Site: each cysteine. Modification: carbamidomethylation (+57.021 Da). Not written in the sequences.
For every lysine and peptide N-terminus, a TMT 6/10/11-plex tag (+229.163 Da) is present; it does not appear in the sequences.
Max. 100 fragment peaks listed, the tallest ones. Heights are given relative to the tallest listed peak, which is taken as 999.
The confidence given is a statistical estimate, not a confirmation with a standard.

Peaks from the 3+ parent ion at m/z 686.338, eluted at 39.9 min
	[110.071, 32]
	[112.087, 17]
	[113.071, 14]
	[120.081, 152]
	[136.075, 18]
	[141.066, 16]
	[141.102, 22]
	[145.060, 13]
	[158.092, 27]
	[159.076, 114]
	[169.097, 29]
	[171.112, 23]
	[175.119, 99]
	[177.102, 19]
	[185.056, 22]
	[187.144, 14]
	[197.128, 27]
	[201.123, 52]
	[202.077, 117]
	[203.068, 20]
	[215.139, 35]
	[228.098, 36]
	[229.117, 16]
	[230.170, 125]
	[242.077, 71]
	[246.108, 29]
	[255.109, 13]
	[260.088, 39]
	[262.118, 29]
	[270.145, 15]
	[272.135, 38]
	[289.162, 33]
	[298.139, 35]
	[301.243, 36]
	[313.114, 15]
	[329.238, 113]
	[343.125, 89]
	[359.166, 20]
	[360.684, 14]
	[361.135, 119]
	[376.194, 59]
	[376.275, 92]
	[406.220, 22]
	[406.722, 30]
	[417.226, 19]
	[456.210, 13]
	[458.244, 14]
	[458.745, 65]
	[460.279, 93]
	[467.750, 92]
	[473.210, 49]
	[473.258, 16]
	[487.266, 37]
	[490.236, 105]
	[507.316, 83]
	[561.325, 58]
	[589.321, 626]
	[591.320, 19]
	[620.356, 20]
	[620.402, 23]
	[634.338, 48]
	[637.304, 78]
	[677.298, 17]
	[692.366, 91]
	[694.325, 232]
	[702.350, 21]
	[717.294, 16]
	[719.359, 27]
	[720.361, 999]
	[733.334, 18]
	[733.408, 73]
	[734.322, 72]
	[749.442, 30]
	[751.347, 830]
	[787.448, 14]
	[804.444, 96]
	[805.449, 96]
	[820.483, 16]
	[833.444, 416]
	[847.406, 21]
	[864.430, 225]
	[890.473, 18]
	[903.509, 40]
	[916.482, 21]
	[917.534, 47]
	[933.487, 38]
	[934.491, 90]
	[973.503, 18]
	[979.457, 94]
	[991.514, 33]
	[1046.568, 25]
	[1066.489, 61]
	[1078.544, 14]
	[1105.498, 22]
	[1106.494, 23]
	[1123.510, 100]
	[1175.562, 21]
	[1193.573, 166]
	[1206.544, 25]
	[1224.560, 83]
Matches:
  IMEMISGSDLGGFNSNR, 98%
Modified residues: only the fixed ones
Chemical formula: C83[13C]4H142N23[15N]O29S2
Intensity explained: 39%
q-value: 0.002
From protein: 3'-5' exonuclease (EU348_05530, A0A411DJZ2)
Location: 81-97
Order not fixed by the main ion series: I1-S6
Assigned peaks: {"751.347": "y7", "694.325": "y6", "864.430": "y8", "1193.573": "b9", "120.081": "Imm-F", "230.170": "cleaved tag", "490.236": "y4", "1123.510": "y11", "175.119": "y1", "979.457": "y9", "934.491": "b6", "637.304": "y5", "734.322": "y7-NH3", "242.077": "int. GSD-H2O", "1066.489": "y10", "376.194": "y3", "473.210": "y4-NH3", "260.088": "int. GSD", "272.135": "y2-NH3", "289.162": "y2", "991.514": "b7", "262.118": "int. GGF", "158.092": "y1-NH3", "1106.494": "y11-NH3", "1105.498": "y11-H2O", "1175.562": "b9-H2O", "847.406": "y8-NH3", "916.482": "b6-H2O", "359.166": "y3-NH3", "733.334": "y7-H2O", "973.503": "b7-H2O", "677.298": "y6-NH3", "112.087": "Imm-R-NH3", "1078.544": "b8"}

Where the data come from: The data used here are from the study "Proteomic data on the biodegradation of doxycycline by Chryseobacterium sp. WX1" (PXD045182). Origin (species): Chryseobacterium sp. P567. Sample details: strain: WX1; material: cells; time: 24 h; medium: doxycycline degradation medium. Proteolytic enzyme: trypsin. MS/MS on Orbitrap Exploris 480, fragmentation by HCD.